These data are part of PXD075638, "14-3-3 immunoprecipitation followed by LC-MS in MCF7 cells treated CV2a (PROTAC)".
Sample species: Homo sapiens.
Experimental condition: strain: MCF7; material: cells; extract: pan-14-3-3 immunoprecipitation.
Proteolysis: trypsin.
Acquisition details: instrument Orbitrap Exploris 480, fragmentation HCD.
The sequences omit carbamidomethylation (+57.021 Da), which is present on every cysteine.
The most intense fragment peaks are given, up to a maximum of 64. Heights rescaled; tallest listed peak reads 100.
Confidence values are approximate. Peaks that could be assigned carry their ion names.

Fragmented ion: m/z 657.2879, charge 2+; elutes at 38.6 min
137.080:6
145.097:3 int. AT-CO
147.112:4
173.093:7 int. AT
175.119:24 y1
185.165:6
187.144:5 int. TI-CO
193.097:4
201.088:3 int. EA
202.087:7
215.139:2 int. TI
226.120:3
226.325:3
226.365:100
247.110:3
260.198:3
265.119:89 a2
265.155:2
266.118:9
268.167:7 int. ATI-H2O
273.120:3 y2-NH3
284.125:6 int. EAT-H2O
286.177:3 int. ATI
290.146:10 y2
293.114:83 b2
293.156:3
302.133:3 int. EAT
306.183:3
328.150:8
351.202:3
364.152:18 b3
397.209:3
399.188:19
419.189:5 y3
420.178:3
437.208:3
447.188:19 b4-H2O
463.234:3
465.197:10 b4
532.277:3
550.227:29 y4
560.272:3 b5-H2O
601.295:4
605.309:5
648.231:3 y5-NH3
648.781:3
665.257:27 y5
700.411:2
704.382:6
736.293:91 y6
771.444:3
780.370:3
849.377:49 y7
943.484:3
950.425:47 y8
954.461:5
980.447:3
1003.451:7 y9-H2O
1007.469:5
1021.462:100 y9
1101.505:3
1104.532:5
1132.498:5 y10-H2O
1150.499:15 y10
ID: YEATIADMEDR
Estimated probability: 0.99
Alternatives: n/a
Chemical formula: C54H84N14O22S
Theoretical neutral mass: 1312.5605 Da
Explained intensity: 73%
Protein: Myosin-14 (MYH14, Q7Z406)
Location: 1049-1059
Protein's organism: Homo sapiens
Neutral mass: 1312.561 Da
Order not fixed by the main ion series: none